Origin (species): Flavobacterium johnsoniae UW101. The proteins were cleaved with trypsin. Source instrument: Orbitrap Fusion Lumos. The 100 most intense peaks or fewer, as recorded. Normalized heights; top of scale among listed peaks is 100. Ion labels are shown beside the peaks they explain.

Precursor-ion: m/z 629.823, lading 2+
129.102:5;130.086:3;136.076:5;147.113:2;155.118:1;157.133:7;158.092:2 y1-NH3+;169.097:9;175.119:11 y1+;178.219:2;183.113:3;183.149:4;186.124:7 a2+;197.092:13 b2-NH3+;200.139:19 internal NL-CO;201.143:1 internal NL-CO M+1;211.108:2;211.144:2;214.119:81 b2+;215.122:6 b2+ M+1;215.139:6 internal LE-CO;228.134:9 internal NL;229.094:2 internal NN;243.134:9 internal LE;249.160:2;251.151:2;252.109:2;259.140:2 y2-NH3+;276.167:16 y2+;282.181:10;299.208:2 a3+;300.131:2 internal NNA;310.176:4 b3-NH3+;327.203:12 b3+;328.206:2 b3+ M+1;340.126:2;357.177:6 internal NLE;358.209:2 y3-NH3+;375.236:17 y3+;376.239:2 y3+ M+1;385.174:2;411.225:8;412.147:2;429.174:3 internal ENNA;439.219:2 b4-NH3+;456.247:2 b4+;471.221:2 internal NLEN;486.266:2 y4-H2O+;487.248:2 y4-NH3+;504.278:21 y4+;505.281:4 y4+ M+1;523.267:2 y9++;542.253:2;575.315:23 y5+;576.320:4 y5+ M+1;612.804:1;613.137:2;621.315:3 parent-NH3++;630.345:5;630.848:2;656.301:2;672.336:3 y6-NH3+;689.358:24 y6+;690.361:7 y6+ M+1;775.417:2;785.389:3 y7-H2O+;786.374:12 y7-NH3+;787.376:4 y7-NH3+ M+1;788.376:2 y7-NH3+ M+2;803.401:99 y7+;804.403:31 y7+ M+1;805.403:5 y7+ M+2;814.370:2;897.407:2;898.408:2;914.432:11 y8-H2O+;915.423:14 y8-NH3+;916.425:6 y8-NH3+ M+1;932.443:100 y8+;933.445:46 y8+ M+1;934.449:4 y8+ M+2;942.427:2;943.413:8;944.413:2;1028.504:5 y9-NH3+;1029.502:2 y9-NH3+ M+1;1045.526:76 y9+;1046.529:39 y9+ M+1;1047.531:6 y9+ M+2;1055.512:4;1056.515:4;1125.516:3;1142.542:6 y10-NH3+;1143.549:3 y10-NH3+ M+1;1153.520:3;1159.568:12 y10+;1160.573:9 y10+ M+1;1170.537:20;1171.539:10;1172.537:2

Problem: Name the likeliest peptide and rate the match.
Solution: VNLENNAEVTR - near certain, 99%